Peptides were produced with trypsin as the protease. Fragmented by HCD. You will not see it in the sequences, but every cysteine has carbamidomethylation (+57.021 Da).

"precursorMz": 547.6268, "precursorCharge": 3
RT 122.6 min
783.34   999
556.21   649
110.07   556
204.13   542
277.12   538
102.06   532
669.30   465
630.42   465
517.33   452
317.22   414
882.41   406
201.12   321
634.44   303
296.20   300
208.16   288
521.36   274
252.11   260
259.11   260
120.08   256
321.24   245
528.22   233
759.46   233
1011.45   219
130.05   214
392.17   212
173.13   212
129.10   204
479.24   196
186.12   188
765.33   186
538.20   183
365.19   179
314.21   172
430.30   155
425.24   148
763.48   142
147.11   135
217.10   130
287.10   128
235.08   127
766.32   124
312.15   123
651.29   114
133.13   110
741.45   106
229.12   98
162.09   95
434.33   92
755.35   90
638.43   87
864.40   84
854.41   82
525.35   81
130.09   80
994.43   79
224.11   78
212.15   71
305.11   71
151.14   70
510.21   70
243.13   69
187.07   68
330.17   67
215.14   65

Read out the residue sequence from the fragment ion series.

The precursor m/z of 547.6268 at charge 3+ translates to a neutral mass of 1639.859 Da.

y series, C-terminal end first, starting from the mass of water plus a proton (19.018):
y1 147.11: +128.09 = K
y2 204.13: +57.02 = G
y3 317.22: +113.09 = L/I
y4 430.30: +113.08 = L/I
y5 517.33: +87.03 = S
y6 630.42: +113.09 = L/I
y7 759.46: +129.04 = E
Gap from the last y ion to MH+: 881.41 = a stretch of undetermined residues

Start at 1.007 (a proton) and follow the b series from the N-terminus:
b? 305.11: +304.10 = a stretch of undetermined residues
b? 556.21: +251.10 = possibly H + N (order not shown)
b? 669.30: +113.09 = L/I
b? 783.34: +114.04 = N
b? 882.41: +99.07 = V
b? 1011.45: +129.04 = E

What the steps support is {304.10}{251.10}LNVELSLLGK; they leave the rest open. Leu and Ile weigh the same, so both are written L.

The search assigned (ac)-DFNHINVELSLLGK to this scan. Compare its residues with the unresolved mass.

The gap of 304.10 is (ac)-DF, calculated 304.106.
The gap of 251.10 is NH, calculated 251.102.
Calculated mass 1639.857 Da; observed 1639.859 Da.

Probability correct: 0.99
Ions assigned: 783.34 = b6, 556.21 = b4, 110.07 = imm(H), 204.13 = y2, 277.12 = a2, 102.06 = imm(E), 669.30 = b5, 630.42 = y6, 517.33 = y5, 317.22 = y3, 882.41 = b7, 201.12 = int LS, 296.20 = int LSL-H2O, 252.11 = int NH, 120.08 = imm(F), 528.22 = a4, 759.46 = y7, 1011.45 = b8, 130.05 = a1, 392.17 = b6^2+, 173.13 = int LS-CO, 129.10 = y1-H2O, 479.24 = int NHIN, 186.12 = y2-H2O, 765.33 = b6-H2O, 538.20 = b4-H2O, 365.19 = int NHI, 314.21 = int LSL, 430.30 = y4, 147.11 = y1, 287.10 = b2-H2O, 766.32 = b6-NH3, 312.15 = int ELS-H2O, 651.29 = b5-H2O, 741.45 = y7-H2O, 229.12 = int VE, 755.35 = a6, 864.40 = b7-H2O, 854.41 = a7, 130.09 = y1-NH3, 994.43 = b8-NH3, 224.11 = int NH-CO, 305.11 = b2, 243.13 = int EL, 330.17 = int ELS, 215.14 = int EL-CO